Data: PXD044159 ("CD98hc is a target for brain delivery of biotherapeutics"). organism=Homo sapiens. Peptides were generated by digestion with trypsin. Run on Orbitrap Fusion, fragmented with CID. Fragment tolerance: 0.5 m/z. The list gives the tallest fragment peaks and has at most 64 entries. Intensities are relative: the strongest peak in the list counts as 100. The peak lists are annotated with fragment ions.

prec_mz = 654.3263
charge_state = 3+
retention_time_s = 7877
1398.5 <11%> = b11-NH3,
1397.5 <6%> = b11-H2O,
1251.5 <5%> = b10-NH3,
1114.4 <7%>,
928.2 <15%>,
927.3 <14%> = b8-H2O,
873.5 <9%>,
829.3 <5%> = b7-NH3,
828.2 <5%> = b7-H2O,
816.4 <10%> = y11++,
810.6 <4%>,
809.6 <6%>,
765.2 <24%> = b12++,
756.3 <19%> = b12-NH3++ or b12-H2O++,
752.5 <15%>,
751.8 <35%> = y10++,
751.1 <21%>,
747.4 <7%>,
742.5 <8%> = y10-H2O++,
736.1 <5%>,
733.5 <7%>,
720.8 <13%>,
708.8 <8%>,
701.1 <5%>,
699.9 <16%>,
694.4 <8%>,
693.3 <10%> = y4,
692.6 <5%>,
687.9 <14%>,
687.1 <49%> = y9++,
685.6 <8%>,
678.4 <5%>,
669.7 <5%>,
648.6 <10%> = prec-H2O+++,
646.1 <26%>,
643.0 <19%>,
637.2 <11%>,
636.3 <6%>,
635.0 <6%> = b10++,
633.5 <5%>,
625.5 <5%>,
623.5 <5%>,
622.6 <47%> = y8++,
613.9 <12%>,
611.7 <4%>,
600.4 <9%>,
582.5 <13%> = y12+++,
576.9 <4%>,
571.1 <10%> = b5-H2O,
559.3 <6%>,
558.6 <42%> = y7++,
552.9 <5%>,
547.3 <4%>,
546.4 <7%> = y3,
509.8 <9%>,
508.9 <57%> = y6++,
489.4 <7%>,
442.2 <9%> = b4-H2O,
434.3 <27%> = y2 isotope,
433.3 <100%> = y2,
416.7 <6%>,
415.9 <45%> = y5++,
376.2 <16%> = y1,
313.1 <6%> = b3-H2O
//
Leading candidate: ESNEEEQVWHFLGK(+229.16)
Conf.: near certain, 99%
Chemical formula: C85[13C]4H130N21[15N]O28
Calculated mass: 1959.9529 Da
Precursor error: +2.1 ppm
Explained intensity: 65%
Cleavages seen: 12 of 13
From protein: Inorganic pyrophosphatase 2, mitochondrial (PPA2, Q9H2U2)
Protein positions: 321-334
Species: Homo sapiens
Measured neutral mass: 1959.957 Da